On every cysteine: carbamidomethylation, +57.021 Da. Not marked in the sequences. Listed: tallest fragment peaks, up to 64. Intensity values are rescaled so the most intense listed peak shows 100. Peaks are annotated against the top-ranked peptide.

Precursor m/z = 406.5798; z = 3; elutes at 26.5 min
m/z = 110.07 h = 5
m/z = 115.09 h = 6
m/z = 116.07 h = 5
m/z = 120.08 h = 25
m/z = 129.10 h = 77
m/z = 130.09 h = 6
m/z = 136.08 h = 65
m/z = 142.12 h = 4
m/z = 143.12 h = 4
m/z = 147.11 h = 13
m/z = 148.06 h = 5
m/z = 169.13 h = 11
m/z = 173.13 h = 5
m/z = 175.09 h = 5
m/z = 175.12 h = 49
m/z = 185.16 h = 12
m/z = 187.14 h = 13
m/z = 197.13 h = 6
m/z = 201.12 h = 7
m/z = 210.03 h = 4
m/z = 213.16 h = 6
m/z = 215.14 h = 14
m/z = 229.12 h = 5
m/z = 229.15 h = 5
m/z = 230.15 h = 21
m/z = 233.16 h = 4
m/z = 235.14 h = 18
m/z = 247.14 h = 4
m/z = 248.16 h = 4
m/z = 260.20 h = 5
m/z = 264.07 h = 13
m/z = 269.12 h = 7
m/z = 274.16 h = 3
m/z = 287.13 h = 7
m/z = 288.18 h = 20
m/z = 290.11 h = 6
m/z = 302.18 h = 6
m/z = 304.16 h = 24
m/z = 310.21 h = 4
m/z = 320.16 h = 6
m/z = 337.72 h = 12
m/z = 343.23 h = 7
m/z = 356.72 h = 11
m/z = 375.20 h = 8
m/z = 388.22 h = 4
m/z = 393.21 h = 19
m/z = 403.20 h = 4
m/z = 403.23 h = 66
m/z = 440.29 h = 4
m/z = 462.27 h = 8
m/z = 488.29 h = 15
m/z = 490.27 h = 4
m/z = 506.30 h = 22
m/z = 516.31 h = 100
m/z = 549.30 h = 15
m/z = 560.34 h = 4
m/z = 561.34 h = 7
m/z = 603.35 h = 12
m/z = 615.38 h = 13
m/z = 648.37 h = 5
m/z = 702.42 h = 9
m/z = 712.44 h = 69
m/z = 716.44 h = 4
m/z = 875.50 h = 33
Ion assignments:
imm. Y 136.08
y1 175.12
internal VL-CO 185.16
a2 187.14
b2-H2O 197.13
internal VE-CO 201.12
internal VL 213.16
b2 215.14
internal VE 229.12
internal TK 230.15
y2-NH3 287.13
b5(2+) 302.18
y2 304.16
internal PVL 310.21
b3 343.23
y6(2+) 356.72
internal TKY-H2O 375.20
internal TKY 393.21
y3 403.23
b4-H2O 488.29
internal TKYP 490.27
b4 506.30
y4 516.31
b5 603.35
y5 615.38
b6 702.42
y6 712.44
y7 875.50
Proposed sequence: ITKYPVLVER [99%]
Modifications: none
Precursor mass error: -0.3 ppm
Precursor neutral mass: 1216.718 Da
Order taken from the database: I1-T2

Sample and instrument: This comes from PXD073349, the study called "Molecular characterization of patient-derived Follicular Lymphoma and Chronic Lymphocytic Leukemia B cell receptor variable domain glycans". The sample under study is from Homo sapiens. Conditions of this sample: material: B cell receptor immunoglobulin (gel band); isotype: IgM. For digestion, trypsin was used. The data come from Orbitrap Exploris 480.